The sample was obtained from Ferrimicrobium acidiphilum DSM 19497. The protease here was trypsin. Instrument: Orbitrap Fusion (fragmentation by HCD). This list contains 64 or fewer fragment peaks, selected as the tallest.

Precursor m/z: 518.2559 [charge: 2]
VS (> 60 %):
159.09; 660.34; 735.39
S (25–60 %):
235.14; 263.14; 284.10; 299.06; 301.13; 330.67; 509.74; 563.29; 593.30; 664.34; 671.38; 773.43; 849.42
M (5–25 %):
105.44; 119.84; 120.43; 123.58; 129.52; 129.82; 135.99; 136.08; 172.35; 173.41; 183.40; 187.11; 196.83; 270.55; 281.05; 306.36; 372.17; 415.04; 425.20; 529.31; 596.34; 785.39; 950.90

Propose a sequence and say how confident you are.
WNAAAM[+15.9949]VTR - 99%

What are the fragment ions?
159.09 [immonium W], 284.10 [b(2)-NH3], 301.13 [b(2)], 372.17 [b(3)], 509.74 [parent-NH3^2], 529.31 [y(5)-CH4SO], 593.30 [y(5)], 664.34 [y(6)], 671.38 [y(7)-CH4SO], 735.39 [y(7)], 849.42 [y(8)]

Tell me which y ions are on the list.
y5, y6, y7 and y8.

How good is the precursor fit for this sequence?
Taking 518.2557 as the calculated m/z, the error equals +0.5 ppm.

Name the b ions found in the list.
b2 and b3.